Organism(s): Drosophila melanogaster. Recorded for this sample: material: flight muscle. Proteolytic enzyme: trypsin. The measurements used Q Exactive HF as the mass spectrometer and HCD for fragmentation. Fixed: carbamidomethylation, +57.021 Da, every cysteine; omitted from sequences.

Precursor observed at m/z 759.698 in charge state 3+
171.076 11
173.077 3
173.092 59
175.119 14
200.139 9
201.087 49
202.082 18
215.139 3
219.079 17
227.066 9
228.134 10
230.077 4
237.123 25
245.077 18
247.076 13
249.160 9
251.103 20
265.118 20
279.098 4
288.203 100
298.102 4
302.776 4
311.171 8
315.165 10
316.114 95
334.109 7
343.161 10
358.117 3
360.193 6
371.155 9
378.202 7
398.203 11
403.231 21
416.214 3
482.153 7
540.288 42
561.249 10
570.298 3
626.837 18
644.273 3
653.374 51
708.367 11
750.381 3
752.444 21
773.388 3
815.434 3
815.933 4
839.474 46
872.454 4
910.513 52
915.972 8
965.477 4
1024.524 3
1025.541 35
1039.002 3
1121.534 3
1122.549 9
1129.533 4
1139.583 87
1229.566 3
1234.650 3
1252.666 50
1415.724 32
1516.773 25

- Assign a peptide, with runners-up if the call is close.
  AEDMSNLTYLNDASVLHN[+0.9840]LR (almost certain, 99%)

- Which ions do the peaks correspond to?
  a_2+ (173.09), y_1+ (175.12), int NL-CO (200.14), b_2+ (201.09), int SN (202.08), int LT (215.14), int MS (219.08), int ED-H2O (227.07), int NL (228.13), int ND (230.08), int TY-CO (237.12), int ED (245.08), int DM (247.08), int TY (265.12), y_2+ (288.20), b_3-H2O+ (298.10), int SNL (315.17), b_3+ (316.11), int DMS (334.11), int LND (343.16), int LTY-H2O (360.19), int LTY (378.20), y_3+ (403.23), int SNLT (416.21), y_4+ (540.29), y_10++ (570.30), y_11++ (626.84), y_5+ (653.37), y_12++ (708.37), y_13-NH3++ (750.38), y_6+ (752.44), y_14++ (815.43), y_14++ 13C (815.93), y_7+ (839.47), y_15++ (872.45), y_8+ (910.51), y_16++ (915.97), y_9+ (1025.54), y_18++ (1039.00), y_10-NH3+ (1122.55), y_10+ (1139.58), y_11-H2O+ (1234.65), y_11+ (1252.67), y_12+ (1415.72), y_13+ (1516.77)